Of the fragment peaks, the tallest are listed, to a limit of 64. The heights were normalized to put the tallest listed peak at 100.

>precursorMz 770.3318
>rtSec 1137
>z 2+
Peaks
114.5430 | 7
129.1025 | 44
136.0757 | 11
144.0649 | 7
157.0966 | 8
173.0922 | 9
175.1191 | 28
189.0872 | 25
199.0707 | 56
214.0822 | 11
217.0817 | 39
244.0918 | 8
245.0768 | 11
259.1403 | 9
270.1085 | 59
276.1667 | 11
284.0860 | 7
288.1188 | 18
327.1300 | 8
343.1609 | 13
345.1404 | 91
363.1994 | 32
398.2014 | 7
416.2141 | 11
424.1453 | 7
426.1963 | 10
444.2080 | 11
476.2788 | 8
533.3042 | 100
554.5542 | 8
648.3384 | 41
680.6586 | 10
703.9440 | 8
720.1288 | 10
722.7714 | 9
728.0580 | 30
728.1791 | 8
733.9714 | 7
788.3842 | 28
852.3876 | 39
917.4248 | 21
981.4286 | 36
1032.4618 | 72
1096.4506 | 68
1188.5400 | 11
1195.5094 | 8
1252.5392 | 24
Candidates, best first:
- DTAGVDEGM[+15.9949]N[+0.9840]GLSTR, probability 99%
Molecular formula: C59H98N18O28S | Mass error: -1.8 ppm | Bonds covered: 11 of 14 | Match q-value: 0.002 | Precursor neutral mass: 1538.649 Da | Residues whose order the peaks leave open: D1-T2, G8-N10
Peaks accounted for:
  175.1191 y1
  276.1667 y2
  363.1994 y3
  476.2788 y4
  533.3042 y5
  852.3876 y8
  981.4286 y9
  1096.4506 y10
  1252.5392 y12
  217.0817 b2
  288.1188 b3
  345.1404 b4
  444.2080 b5
  259.1403 y2-NH3
  788.3842 y8-CH4SO
  1032.4618 y10-CH4SO
  199.0707 b2-H2O
  270.1085 b3-H2O
  327.1300 b4-H2O
  426.1963 b5-H2O
  189.0872 a2
  416.2141 a5
  129.1025 int GV-CO
  157.0966 int GV
  173.0922 int TA
  245.0768 int DE
  343.1609 int AGVD

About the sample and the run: Digestion of the proteins employed trypsin. Acquired on Q Exactive.